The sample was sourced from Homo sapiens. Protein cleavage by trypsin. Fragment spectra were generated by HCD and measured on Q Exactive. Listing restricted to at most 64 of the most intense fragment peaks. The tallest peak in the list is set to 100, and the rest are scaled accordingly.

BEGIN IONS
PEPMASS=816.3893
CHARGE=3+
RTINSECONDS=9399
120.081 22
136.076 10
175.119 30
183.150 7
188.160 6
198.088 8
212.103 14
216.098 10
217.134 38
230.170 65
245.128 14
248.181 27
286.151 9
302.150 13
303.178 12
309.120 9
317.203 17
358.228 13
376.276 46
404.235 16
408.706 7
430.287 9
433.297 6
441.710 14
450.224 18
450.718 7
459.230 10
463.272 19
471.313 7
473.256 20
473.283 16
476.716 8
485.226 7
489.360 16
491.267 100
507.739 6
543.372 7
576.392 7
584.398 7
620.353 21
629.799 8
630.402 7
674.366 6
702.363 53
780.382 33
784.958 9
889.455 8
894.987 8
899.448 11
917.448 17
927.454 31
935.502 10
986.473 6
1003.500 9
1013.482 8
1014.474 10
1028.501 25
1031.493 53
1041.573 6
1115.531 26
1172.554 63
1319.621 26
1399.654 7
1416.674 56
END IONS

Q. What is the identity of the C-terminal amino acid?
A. That is arginine (R).

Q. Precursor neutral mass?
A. In daltons, 2446.146, from (m/z − 1.00728) × 3.

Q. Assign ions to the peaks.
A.
y1: 175.119
y2: 303.178
y4: 473.283
y5: 620.353
y6: 780.382
y7: 927.454
y8: 1028.501
y9: 1115.531
y10: 1172.554
y11: 1319.621
y12: 1416.674
b1: 317.203
b2: 404.235
b3: 491.267
b5: 702.363
b7: 917.448
b8: 1031.493
y2-NH3: 286.151
y12-NH3: 1399.654
b3-H2O: 473.256
b7-H2O: 899.448
b8-H2O: 1013.482
b8-NH3: 1014.474
a3: 463.272
a5: 674.366
a7: 889.455
a8: 1003.500
int(NT-H2O): 198.088
int(PN): 212.103
int(NT): 216.098
int(PF-CO): 217.134
int(PF): 245.128
int(PFG): 302.150
imm. F: 120.081
intact tag: 230.170

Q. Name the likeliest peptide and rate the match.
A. [TMT6plex]-SSSPNNTNPFGSTFC[Carbamidomethyl]FGLQR [high, 99%]

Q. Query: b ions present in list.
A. b1, b2, b3, b5, b7 and b8.